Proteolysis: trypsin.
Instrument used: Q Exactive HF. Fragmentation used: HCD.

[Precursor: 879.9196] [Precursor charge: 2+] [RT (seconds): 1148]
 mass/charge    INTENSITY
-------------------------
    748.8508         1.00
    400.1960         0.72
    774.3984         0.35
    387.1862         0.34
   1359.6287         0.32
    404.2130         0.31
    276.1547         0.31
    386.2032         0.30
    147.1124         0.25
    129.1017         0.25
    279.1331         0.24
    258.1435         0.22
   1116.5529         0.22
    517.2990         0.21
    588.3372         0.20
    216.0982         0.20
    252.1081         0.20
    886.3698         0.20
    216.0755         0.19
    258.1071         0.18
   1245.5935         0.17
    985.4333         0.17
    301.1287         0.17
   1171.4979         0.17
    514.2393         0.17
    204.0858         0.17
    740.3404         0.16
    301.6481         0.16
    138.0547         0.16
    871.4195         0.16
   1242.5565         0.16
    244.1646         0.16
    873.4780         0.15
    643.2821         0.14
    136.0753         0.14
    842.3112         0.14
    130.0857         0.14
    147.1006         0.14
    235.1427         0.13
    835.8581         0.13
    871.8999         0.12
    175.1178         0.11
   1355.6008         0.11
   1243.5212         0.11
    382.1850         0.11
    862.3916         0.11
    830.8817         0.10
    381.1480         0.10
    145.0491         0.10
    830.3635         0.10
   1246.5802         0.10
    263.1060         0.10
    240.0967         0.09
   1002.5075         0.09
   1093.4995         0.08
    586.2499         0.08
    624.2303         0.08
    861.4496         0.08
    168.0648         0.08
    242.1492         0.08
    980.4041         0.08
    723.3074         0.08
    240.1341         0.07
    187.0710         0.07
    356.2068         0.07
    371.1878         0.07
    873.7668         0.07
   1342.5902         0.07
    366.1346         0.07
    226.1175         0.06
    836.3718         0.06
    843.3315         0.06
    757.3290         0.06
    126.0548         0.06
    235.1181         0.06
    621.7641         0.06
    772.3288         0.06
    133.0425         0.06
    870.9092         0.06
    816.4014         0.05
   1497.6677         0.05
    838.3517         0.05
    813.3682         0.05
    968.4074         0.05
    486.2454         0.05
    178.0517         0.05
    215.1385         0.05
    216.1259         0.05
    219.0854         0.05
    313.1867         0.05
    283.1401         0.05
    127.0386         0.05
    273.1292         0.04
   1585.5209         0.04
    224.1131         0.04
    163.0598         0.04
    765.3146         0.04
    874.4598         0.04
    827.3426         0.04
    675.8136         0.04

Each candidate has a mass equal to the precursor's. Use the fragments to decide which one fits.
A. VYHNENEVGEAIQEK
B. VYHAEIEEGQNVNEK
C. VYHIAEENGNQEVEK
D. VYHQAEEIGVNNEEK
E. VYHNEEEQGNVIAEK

Option A. Matching the b and y ions to the spectrum gives 22 for A, 5 for B, 5 for C, 6 for D and 10 for E.

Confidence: secure
Interpreted peaks:
| m/z | ion |
|---|---|
| 748.8508 | y13(2+) |
| 400.1960 | b3 |
| 774.3984 | y7 |
| 387.1862 | y3-NH3 |
| 1359.6287 | y12 |
| 404.2130 | y3 |
| 276.1547 | y2 |
| 386.2032 | y3-H2O |
| 147.1124 | y1 |
| 129.1017 | y1-H2O |
| 258.1435 | y2-H2O |
| 1116.5529 | y10 |
| 517.2990 | y4 |
| 588.3372 | y5 |
| 252.1081 | internal HN |
| 886.3698 | b7 |
| 258.1071 | internal QE |
| 1245.5935 | y11 |
| 985.4333 | b8 |
| 301.1287 | internal YH |
| 1171.4979 | b10 |
| 514.2393 | b4 |
| 740.3404 | y13-NH3(2+) |
| 873.4780 | y8 |
| 643.2821 | b5 |
| 136.0753 | Imm-Y |
| 130.0857 | y1-NH3 |
| 235.1427 | a2 |
| 1355.6008 | b12 |
| 382.1850 | b3-H2O |
| 381.1480 | internal HNE |
| 240.0967 | internal QE-H2O |
| 1002.5075 | y9 |
| 586.2499 | b10(2+) |
| 242.1492 | internal IQ |
| 187.0710 | internal GE |
| 757.3290 | b6 |
| 621.7641 | b11(2+) |
| 870.9092 | precursor-H2O(2+) |
| 968.4074 | b8-NH3 |
| 486.2454 | a4 |
| 313.1867 | internal AIQ |
| 224.1131 | internal HN-CO |